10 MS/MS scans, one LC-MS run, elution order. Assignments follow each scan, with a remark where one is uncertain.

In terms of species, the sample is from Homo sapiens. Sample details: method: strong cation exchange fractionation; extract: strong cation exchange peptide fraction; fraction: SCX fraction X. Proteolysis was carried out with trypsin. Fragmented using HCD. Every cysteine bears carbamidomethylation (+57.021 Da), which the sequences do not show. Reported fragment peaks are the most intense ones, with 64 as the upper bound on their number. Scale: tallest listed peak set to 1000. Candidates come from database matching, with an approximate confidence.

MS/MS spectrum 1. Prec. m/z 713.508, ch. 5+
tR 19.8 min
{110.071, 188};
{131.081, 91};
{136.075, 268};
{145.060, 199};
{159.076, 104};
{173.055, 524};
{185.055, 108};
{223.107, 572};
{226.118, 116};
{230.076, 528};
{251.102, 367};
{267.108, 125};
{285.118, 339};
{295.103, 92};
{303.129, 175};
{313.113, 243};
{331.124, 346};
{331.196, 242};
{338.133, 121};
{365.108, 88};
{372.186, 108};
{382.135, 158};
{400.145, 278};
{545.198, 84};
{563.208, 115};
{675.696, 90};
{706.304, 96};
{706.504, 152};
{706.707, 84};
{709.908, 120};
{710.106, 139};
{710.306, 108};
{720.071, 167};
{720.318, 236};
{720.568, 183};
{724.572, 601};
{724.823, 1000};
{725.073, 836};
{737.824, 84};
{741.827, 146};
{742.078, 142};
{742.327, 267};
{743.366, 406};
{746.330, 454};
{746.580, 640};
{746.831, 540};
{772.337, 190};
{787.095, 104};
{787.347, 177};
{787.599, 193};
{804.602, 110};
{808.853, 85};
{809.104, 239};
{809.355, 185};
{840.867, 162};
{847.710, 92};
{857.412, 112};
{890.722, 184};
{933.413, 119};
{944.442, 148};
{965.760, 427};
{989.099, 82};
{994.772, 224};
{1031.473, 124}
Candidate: DGGTSYSPQENSHNHSALHSSNSHSSNPSNNPSK via the M+1 peak, tentative; or DGGTSYSPQENSHN(+0.98)HSALHSSNSHSSNPSNNPSK, doubtful; or DGGTSYSPQEN(+0.98)SHNHSALHSSNSHSSNPSNNPSK, doubtful; or DGGTSYSPQ(+0.98)ENSHNHSALHSSNSHSSNPSNNPSK, doubtful
Organism: Homo sapiens
Measured neutral mass: 3562.504 Da (M+1 peak)
What each peak is for the first candidate:
331.20 → y3
743.37 → y7
372.19 → y7++
857.41 → y8
944.44 → y9
1031.47 → y10
772.34 → y15++
840.87 → y16++
847.71 → y24+++
890.72 → y25+++
933.41 → y26+++
965.76 → y27+++
994.77 → y28+++
173.06 → b2
230.08 → b3
331.12 → b4
313.11 → b4-H2O
400.15 → b5-H2O
563.21 → b6-H2O
145.06 → a2
303.13 → a4
709.91 → precursor-NH3^5
338.13 → int(SYS)
110.07 → imm. H
136.08 → imm. Y
710.11 → precursor-NH3^5 isotope
710.31 → precursor-NH3^5 2nd isotope

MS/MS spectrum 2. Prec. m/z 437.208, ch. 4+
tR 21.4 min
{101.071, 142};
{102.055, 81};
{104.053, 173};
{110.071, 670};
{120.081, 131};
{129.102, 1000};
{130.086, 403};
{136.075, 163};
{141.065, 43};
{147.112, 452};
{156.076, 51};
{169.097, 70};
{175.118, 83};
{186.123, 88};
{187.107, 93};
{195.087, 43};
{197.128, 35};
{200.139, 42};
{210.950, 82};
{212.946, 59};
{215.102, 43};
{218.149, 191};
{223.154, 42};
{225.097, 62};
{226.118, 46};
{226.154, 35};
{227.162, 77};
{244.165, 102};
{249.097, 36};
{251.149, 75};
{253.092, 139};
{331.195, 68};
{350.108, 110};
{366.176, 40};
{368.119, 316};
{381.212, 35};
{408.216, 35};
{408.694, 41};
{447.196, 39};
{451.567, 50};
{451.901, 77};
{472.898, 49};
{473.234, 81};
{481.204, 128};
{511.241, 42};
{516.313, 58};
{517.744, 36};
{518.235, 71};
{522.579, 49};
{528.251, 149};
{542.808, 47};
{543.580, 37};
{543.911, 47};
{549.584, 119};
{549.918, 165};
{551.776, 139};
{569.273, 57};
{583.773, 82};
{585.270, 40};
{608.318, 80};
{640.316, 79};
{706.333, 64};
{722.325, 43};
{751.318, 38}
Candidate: VDDHLM(+15.99)GKQHMGYAK, tentative; or VDDHLMGKQHM(+15.99)GYAK, tentative
Organism: Homo sapiens
Measured neutral mass: 1744.803 Da
What each peak is for the first candidate:
147.11 → y1
218.15 → y2
381.21 → y3
569.27 → y5
706.33 → y6
583.77 → y10++
640.32 → y11++
472.90 → y12+++
511.24 → y13+++
549.58 → y14+++
215.10 → b2
129.10 → y1-H2O
130.09 → y1-NH3
200.14 → y2-H2O
473.23 → y8-NH3++
551.78 → y10-CH4SO++
608.32 → y11-CH4SO++
187.11 → a2
366.18 → int(DHL)
368.12 → int(DDH)
481.20 → int(DDHL)
101.07 → imm. Q
104.05 → imm. M
110.07 → imm. H
136.08 → imm. Y
549.92 → y14+++ isotope

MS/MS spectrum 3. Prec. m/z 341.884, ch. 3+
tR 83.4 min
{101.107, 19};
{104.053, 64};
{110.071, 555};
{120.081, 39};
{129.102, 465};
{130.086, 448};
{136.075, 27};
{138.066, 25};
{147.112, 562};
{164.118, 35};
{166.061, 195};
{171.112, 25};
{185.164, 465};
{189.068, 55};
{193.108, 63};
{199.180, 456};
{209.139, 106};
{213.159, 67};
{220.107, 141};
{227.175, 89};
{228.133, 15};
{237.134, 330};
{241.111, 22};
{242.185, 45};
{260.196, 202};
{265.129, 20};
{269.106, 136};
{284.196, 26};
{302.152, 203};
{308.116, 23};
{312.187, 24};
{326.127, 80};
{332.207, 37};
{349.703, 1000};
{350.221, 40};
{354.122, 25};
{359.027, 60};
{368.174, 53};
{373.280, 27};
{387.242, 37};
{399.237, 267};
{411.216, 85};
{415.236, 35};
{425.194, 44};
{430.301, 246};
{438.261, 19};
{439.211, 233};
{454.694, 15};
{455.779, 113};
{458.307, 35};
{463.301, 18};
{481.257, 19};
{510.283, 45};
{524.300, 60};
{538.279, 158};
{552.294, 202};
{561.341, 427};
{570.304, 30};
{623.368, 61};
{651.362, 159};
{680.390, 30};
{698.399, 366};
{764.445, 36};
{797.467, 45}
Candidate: LLVHMGLLK, confident
Chemical formula: C48H86N12O10S
Calculated mass: 1022.6311 Da
Intensity explained: 84%
Organism: Homo sapiens
Measured neutral mass: 1022.630 Da
What each peak is:
147.11 → y1
260.20 → y2
373.28 → y3
430.30 → y4
561.34 → y5
698.40 → y6
349.70 → y6++
797.47 → y7
399.24 → y7++
455.78 → y8++
227.18 → b2
463.30 → b4
651.36 → b6
764.45 → b7
129.10 → y1-H2O
130.09 → y1-NH3
242.19 → y2-H2O
199.18 → a2
623.37 → a6
171.11 → int(GL)
185.16 → int(LV-CO)
189.07 → int(MG)
209.14 → int(VH-CO)
213.16 → int(LV)
237.13 → int(VH)
241.11 → int(HM-CO)
269.11 → int(HM)
284.20 → int(GLL)
302.15 → int(MGL)
326.13 → int(HMG)
368.17 → int(VHM)
415.24 → int(MGLL)
425.19 → int(VHMG)
439.21 → int(HMGL)
481.26 → int(LVHM)
101.11 → imm. K
104.05 → imm. M
110.07 → imm. H

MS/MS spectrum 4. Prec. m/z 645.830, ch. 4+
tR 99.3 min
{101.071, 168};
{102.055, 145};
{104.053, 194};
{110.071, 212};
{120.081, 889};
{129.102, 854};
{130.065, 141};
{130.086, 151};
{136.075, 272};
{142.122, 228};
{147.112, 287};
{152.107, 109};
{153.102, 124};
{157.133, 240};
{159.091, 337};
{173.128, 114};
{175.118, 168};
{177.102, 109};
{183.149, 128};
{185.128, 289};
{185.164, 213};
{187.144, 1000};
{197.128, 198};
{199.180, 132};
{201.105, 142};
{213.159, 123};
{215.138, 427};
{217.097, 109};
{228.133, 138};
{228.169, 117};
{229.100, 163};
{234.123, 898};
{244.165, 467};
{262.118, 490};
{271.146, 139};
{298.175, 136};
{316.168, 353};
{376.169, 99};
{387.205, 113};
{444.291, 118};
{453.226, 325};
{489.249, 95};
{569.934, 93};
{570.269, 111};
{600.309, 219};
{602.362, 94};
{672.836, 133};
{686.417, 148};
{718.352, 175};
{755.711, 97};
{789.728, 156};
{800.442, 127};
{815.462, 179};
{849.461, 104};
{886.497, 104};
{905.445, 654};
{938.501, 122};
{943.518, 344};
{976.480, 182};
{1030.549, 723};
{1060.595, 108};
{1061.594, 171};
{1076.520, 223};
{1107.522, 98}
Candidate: LTTINCEEGDKLKLTCFELAPK, fairly confident
Chemical formula: C112H186N28O37S2
Calculated mass: 2579.2975 Da
Intensity explained: 33%
Organism: Homo sapiens
Measured neutral mass: 2579.291 Da
What each peak is:
147.11 → y1
244.17 → y2
1076.52 → y18++
755.71 → y19+++
215.14 → b2
718.35 → b18+++
129.10 → y1-H2O
130.09 → y1-NH3
197.13 → b2-H2O
298.18 → b3-H2O
187.14 → a2
102.06 → imm. E
120.08 → imm. F

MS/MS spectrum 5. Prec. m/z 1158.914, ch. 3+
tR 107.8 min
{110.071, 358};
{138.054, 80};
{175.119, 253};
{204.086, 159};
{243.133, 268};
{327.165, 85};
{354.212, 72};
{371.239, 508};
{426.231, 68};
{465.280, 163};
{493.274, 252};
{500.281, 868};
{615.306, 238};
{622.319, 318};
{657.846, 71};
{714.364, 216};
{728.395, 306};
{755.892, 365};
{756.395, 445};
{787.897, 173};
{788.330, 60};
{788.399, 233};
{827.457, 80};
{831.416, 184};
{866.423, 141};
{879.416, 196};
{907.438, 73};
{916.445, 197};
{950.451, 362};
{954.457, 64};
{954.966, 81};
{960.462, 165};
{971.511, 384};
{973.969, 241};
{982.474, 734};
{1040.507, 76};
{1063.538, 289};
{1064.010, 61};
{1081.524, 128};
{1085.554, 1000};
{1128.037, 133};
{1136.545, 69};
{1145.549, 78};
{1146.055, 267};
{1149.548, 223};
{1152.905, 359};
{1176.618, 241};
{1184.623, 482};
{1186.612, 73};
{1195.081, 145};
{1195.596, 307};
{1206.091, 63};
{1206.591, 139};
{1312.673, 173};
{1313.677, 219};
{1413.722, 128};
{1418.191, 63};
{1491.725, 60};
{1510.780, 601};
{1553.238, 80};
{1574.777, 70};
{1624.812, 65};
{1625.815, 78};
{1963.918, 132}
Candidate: IEIHEQEAILHNFSSTNPTQVNGSVIDEPVR via the M+1 peak, fairly confident
Chemical formula: C150H237N43O52
Calculated mass: 3472.7223 Da
Intensity explained: 89%
Organism: Homo sapiens
Measured neutral mass: 3473.720 Da (M+1 peak)
What each peak is:
175.12 → y1
371.24 → y3
500.28 → y4
615.31 → y5
728.40 → y6
827.46 → y7
971.51 → y9
1085.55 → y10
1184.62 → y11
1312.67 → y12
1413.72 → y13
1510.78 → y14
755.89 → y14++
1624.81 → y15
1149.55 → y21++
1206.09 → y22++
243.13 → b2
493.27 → b4
622.32 → b5
879.42 → b7
950.45 → b8
1063.54 → b9
1176.62 → b10
1313.68 → b11
714.36 → b12++
1574.78 → b13
787.90 → b13++
831.42 → b14++
1963.92 → b17
982.47 → b17++
1081.52 → b19++
1145.55 → b20++
1195.08 → b21++
354.21 → y3-NH3
1418.19 → y26-NH3++
866.42 → b15-NH3++
916.45 → b16-H2O++
973.97 → b17-NH3++
1136.55 → b20-H2O++
465.28 → a4
1152.91 → precursor-NH3+++
327.17 → int(PTQ)
426.23 → int(PTQV)
110.07 → imm. H
756.40 → y14++ isotope
788.40 → b13++ isotope
1146.06 → b20++ isotope
1206.59 → y22++ isotope
1625.82 → y15 isotope

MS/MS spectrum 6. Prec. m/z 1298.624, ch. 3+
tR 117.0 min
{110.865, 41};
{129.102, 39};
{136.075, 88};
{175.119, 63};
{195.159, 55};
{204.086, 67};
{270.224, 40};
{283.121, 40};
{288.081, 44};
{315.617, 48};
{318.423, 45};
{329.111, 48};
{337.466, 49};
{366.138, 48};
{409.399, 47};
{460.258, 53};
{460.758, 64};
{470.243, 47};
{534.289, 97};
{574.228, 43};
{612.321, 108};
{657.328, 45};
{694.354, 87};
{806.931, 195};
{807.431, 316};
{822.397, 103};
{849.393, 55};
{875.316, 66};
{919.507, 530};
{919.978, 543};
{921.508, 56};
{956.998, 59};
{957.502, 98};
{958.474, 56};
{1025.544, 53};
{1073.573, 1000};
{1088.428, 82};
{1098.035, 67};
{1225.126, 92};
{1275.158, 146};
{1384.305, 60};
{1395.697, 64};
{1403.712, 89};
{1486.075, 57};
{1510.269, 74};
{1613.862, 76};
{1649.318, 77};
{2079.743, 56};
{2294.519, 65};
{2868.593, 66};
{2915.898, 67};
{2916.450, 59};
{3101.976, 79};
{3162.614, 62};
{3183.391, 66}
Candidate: GDDYFNYNVQQTSTNPPLPEPGYFTKPPIAAHASR via the M+1 peak, tentative; or GDDYFNYNVQQ(+0.98)TSTNPPLPEPGYFTKPPIAAHASR, doubtful; or GDDYFNYNVQ(+0.98)QTSTNPPLPEPGYFTKPPIAAHASR, doubtful; or GDDYFNYNVQQTSTN(+0.98)PPLPEPGYFTKPPIAAHASR, doubtful
Organism: Homo sapiens
Measured neutral mass: 3892.850 Da (M+1 peak)
What each peak is for the first candidate:
175.12 → y1
470.24 → y4
612.32 → y6
919.51 → y9
460.26 → y9++
806.93 → y15++
919.98 → y17++
1073.57 → y20++
1275.16 → y24++
288.08 → b3
875.32 → b7
1088.43 → b9
534.29 → int(PPLPE)
694.35 → int(PGYFTK)
136.08 → imm. Y
460.76 → y9++ isotope
807.43 → y15++ isotope

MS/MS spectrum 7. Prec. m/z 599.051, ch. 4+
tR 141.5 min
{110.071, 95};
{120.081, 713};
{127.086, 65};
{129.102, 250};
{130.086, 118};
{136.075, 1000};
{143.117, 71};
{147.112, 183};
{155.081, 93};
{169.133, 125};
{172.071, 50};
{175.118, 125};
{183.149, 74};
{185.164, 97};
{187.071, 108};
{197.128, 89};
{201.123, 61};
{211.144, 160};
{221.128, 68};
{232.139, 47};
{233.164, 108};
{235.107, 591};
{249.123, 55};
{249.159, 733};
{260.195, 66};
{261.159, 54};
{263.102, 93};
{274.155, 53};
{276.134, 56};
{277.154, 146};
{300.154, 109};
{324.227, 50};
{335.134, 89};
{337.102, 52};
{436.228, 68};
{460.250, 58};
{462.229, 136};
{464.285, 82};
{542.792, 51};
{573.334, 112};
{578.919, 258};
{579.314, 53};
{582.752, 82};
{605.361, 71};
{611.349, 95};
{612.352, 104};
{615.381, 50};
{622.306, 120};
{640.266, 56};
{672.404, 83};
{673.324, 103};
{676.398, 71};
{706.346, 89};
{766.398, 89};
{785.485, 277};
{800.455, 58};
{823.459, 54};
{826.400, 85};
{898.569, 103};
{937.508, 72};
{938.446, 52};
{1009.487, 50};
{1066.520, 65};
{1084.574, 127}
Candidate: YIVN(+0.98)GSHEANKLQDMLDGFIK, leaning; or YIVNGSHEAN(+0.98)KLQDMLDGFIK, doubtful
Organism: Homo sapiens
Measured neutral mass: 2392.175 Da
What each peak is for the first candidate:
147.11 → y1
260.20 → y2
464.29 → y4
579.31 → y5
1066.52 → y9
1009.49 → y18++
673.32 → y18+++
706.35 → y19+++
277.15 → b2
129.10 → y1-H2O
130.09 → y1-NH3
249.16 → a2
233.16 → int(FI-CO)
261.16 → int(FI)
110.07 → imm. H
120.08 → imm. F
136.08 → imm. Y

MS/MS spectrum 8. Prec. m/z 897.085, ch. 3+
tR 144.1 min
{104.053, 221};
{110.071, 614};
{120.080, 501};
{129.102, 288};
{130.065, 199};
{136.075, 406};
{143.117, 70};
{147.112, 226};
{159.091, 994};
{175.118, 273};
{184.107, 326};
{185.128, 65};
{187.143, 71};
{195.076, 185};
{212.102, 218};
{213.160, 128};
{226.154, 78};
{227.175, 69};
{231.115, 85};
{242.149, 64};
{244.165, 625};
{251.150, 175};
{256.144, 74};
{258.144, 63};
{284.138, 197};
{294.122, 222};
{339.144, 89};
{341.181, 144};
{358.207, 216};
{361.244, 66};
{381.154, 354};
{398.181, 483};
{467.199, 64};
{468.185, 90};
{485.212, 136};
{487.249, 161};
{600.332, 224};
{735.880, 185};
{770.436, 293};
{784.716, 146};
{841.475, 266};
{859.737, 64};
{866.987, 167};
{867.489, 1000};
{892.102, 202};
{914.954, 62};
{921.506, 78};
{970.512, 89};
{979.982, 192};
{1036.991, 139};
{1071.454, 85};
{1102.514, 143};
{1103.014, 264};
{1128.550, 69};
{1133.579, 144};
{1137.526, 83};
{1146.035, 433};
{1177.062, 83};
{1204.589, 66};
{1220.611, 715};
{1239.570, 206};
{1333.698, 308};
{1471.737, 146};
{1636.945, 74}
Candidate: NPWSMDENLMHISYEAGILENPK via the M+1 peak, fairly confident
Chemical formula: C118H178N30O38S2
Calculated mass: 2687.2360 Da
Intensity explained: 68%
Organism: Homo sapiens
Measured neutral mass: 2688.233 Da (M+1 peak)
What each peak is:
147.11 → y1
244.17 → y2
358.21 → y3
487.25 → y4
600.33 → y5
770.44 → y7
841.48 → y8
970.51 → y9
1133.58 → y10
1220.61 → y11
1333.70 → y12
735.88 → y13++
1036.99 → y18++
1102.51 → y19++
1146.04 → y20++
212.10 → b2
398.18 → b3
485.21 → b4
129.10 → y1-H2O
226.15 → y2-H2O
341.18 → y3-NH3
1137.53 → y20-NH3++
195.08 → b2-NH3
381.15 → b3-NH3
467.20 → b4-H2O
468.19 → b4-NH3
184.11 → a2
227.18 → int(IL)
242.15 → int(AGI)
251.15 → int(HI)
256.14 → int(PW-CO)
284.14 → int(PW)
104.05 → imm. M
110.07 → imm. H
136.08 → imm. Y
159.09 → imm. W
1103.01 → y19++ isotope

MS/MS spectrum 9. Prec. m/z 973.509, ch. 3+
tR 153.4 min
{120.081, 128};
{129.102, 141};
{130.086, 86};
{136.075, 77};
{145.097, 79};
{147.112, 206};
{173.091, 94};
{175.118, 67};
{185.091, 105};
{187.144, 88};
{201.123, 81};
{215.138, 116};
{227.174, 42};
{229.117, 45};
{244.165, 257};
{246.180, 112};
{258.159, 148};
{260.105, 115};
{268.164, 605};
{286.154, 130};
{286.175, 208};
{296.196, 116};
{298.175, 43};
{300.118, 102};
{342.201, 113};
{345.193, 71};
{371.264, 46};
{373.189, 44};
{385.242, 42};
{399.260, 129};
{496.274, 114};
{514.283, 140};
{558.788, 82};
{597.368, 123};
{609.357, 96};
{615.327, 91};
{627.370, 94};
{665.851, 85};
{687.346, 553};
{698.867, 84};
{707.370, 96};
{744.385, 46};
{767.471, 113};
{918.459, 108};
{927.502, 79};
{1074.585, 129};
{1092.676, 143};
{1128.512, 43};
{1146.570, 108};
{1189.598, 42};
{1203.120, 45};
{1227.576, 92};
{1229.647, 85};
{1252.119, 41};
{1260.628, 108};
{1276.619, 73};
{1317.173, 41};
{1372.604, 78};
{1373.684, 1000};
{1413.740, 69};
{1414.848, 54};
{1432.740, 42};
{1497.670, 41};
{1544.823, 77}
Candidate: ATILDLSCNKLTTLPSDFCGLTHLVK via the M+1 peak, fairly confident
Chemical formula: C128H213N33O40S2
Calculated mass: 2916.5089 Da
Intensity explained: 73%
Organism: Homo sapiens
Measured neutral mass: 2917.505 Da (M+1 peak)
What each peak is:
147.11 → y1
246.18 → y2
597.37 → y5
767.47 → y7
927.50 → y8
1074.59 → y9
1189.60 → y10
1276.62 → y11
1373.68 → y12
687.35 → y12++
173.09 → b2
286.18 → b3
399.26 → b4
514.28 → b5
627.37 → b6
558.79 → b10++
1229.65 → b11
615.33 → b11++
665.85 → b12++
1544.82 → b14
129.10 → y1-H2O
130.09 → y1-NH3
268.16 → b3-H2O
496.27 → b5-H2O
609.36 → b6-H2O
1413.74 → b13-H2O
707.37 → b13-H2O++
145.10 → a2
371.26 → a4
185.09 → int(PS)
187.14 → int(TI-CO)
201.12 → int(LS)
215.14 → int(TI)
227.17 → int(IL)
229.12 → int(LD)
298.18 → int(LPS)
300.12 → int(PSD)
342.20 → int(ILD)
120.08 → imm. F

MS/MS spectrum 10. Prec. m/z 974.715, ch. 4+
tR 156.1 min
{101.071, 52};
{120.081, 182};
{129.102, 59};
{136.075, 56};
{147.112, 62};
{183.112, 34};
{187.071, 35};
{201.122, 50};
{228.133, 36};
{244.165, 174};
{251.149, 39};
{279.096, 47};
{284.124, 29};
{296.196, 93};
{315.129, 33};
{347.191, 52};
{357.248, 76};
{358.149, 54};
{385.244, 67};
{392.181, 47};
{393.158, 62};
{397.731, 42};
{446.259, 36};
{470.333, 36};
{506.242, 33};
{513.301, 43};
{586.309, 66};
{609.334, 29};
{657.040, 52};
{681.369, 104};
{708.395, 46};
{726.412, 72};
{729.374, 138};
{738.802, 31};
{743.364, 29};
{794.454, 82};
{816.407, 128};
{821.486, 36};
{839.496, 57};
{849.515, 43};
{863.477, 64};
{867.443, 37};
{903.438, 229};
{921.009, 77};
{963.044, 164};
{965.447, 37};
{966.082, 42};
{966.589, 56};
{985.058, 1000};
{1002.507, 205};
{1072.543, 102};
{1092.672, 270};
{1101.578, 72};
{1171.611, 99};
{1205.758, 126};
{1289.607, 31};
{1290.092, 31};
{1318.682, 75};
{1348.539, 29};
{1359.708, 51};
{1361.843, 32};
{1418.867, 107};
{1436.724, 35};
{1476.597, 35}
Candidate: HGYPLIIYDVFPDACKEFQDAGEQVVSSPADVAEK via the M+1 peak, tentative; or HGYPLIIYDVFPDACKEFQ(+0.98)DAGEQVVSSPADVAEK, doubtful; or HGYPLIIYDVFPDACKEFQDAGEQ(+0.98)VVSSPADVAEK, doubtful
Organism: Homo sapiens
Measured neutral mass: 3894.831 Da (M+1 peak)
What each peak is for the first candidate:
147.11 → y1
347.19 → y3
446.26 → y4
729.37 → y7
816.41 → y8
903.44 → y9
1002.51 → y10
1101.58 → y11
358.15 → b3
681.37 → b6
794.45 → b7
397.73 → b7++
1072.54 → b9
1171.61 → b10
586.31 → b10++
1318.68 → b11
129.10 → y1-H2O
284.12 → int(PDA)
315.13 → int(QDA)
392.18 → int(IYD)
101.07 → imm. Q
120.08 → imm. F
136.08 → imm. Y